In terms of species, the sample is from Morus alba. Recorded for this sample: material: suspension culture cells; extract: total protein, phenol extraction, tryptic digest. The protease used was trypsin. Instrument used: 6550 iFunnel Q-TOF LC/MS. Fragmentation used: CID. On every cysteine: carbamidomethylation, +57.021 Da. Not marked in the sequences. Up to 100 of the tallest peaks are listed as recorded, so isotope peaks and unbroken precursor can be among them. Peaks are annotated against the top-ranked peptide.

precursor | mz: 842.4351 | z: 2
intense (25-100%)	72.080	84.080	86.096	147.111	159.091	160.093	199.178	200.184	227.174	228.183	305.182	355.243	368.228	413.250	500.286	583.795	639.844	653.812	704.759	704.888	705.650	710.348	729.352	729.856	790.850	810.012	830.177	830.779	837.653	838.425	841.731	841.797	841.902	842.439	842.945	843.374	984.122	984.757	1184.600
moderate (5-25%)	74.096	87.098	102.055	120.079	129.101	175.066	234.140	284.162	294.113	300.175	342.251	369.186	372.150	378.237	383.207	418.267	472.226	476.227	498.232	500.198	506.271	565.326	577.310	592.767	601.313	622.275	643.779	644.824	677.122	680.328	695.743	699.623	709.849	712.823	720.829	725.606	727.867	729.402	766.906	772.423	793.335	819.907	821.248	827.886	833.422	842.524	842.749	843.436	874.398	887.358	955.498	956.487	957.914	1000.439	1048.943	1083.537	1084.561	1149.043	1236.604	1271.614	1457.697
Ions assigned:
147.11  y1 +K
234.14  y2 +S
305.18  y3 +A
418.27  y4 +L
565.33  y5 +F
955.50  y8 +FEN
1083.54  y9 +Q
1184.60  y10 +T
1271.61  y11 +S
1457.70  y12 +W
729.35  y12 2+
227.17  b2 +LI
413.25  b3 +W
500.29  b4 +S
729.40  b6 +TQ
129.10  y1-H2O
583.80  y10-H2O 2+
720.83  y12-NH3 2+
199.18  a2
833.42  precursor-H2O 2+
842.44  precursor 2+
84.08  imm(K-NH3)
86.10  imm(L/I)
102.06  imm(E)
120.08  imm(F)
159.09  imm(W)
729.86  y12 2+ isotope
842.95  precursor 2+ isotope
Top candidate: LIWSTQFENFLASK (high)
Modifications: none; Chemical formula: C80H118N18O22; Mass error: -6.6 ppm; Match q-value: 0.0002; Order taken from the database: F7-N9